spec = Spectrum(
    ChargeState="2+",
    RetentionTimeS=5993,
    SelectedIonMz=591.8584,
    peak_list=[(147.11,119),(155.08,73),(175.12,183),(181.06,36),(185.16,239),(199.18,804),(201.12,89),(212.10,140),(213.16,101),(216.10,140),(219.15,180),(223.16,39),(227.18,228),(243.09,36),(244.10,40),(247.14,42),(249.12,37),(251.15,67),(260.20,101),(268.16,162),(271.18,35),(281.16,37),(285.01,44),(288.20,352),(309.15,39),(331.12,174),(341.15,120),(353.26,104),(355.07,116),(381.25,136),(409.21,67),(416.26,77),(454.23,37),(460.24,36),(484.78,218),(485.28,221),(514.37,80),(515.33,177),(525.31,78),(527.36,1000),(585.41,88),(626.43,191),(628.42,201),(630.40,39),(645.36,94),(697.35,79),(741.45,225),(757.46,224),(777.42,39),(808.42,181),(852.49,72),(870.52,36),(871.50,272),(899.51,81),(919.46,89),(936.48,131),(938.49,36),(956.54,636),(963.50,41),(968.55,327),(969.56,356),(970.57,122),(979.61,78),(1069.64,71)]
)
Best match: IISQDVPGLLK [99%]
PTMs: none | Matched intensity: 40% | Source protein: GTP pyrophosphokinase (B9G79_11015, A0A1Z3N9D2) | Position in protein: 667-677 | Measured neutral mass: 1181.702 Da | Residues whose order the peaks leave open: S3-Q4, P7-L9
Marked peaks: {"527.36": "y5", "199.18": "a2", "956.54": "y9", "227.18": "b2", "741.45": "y7", "626.43": "y6", "331.12": "internal SQD", "268.16": "internal PGL", "381.25": "internal PGLL", "147.11": "y1", "260.20": "y2", "852.49": "y8-NH3"}

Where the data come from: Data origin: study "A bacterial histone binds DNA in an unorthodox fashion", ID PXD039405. Sample conditions: organism: Bdellovibrio bacteriovorus; material: cells; extract: whole cell extract; method: Q Exactive, HCD, 120 min gradient. Enzyme: trypsin. Fragment ions were generated by HCD.